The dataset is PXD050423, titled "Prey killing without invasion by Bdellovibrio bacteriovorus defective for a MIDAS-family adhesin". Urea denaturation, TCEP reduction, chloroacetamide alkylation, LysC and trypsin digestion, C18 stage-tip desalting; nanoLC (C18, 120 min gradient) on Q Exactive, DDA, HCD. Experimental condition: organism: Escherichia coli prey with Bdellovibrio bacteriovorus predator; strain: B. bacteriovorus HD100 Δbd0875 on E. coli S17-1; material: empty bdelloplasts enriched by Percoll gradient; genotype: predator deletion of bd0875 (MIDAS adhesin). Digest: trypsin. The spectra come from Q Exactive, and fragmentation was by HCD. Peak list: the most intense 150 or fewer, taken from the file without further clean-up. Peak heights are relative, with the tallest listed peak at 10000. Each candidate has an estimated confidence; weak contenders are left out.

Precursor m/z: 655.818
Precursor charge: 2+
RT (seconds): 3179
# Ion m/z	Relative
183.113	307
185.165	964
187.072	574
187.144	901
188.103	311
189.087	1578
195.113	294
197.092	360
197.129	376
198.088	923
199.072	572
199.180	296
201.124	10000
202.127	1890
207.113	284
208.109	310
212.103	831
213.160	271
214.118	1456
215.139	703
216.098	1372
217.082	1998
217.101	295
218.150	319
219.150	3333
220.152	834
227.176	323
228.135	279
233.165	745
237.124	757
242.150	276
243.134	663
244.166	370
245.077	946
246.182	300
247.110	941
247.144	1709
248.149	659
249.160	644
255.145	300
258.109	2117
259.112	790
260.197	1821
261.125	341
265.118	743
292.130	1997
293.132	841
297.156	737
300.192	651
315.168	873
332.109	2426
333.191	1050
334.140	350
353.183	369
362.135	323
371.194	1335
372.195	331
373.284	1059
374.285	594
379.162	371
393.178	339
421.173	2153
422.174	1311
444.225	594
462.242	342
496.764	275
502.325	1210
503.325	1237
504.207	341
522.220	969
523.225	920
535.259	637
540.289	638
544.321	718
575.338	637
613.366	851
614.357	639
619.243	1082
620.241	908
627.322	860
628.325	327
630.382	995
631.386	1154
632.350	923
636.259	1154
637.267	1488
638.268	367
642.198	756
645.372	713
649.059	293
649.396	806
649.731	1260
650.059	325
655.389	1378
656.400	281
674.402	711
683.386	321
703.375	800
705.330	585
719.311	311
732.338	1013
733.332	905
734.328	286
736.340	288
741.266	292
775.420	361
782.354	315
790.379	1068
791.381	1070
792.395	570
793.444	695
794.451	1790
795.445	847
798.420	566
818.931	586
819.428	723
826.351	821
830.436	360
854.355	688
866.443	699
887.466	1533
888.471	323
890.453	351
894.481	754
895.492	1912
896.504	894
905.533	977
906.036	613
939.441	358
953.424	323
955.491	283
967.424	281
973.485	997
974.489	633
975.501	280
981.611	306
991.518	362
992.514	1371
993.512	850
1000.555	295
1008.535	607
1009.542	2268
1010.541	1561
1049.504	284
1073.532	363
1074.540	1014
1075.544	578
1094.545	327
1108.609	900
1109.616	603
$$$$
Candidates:
1. SEDIYAGIEWK (90%)
Mods: none; Explained intensity: 9%; Backbone bonds with an ion: 7 of 10; Order taken from the database: S1-E2, G7-I8, W10-K11
Peak assignments: {"189.087": "a2", "199.072": "b2-H2O", "217.082": "b2", "332.109": "b3", "333.191": "y2", "444.225": "y3-H2O", "462.242": "y3", "632.350": "y5", "703.375": "y6", "866.443": "y7", "1094.545": "y9"}